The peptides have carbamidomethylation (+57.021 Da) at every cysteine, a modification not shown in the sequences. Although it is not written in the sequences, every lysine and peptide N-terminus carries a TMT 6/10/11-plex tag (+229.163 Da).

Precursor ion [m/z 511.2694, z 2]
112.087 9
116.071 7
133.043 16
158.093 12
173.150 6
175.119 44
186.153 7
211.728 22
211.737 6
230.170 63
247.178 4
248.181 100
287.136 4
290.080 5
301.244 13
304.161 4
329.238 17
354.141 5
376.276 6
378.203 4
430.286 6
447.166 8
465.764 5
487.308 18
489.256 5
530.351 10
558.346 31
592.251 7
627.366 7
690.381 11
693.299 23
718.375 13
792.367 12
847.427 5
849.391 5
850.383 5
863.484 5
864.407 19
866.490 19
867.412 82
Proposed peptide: VTGACER (0.99)
Modified residues: only the fixed ones
Calculated mass: 1020.5225 Da
Error: +1.7 ppm
Cleavages seen: 6 of 6
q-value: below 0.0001
Stretches of unproven order: none
Interpreted peaks: 175.119 = y1, 304.161 = y2, 592.251 = y5, 693.299 = y6, 329.238 = b1, 430.286 = b2, 487.308 = b3, 558.346 = b4, 718.375 = b5, 158.093 = y1-NH3, 287.136 = y2-NH3, 447.166 = y3-NH3, 301.244 = a1, 530.351 = a4, 690.381 = a5, 112.087 = Imm-R-NH3, 133.043 = Imm-C(cam), 230.170 = cleaved tag

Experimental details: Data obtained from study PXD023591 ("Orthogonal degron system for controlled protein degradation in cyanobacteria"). Sampled organism(s): Synechococcus elongatus PCC 7942 = FACHB-805. The sample: strain: PCC 7942; method: TMT labelling, nanoLC-MS/MS Q Exactive HF-X, HCD DDA; mixed conditions: uninduced, 2 h induced, 4 h induced degron system (3 replicates each). Protein digestion was performed with trypsin.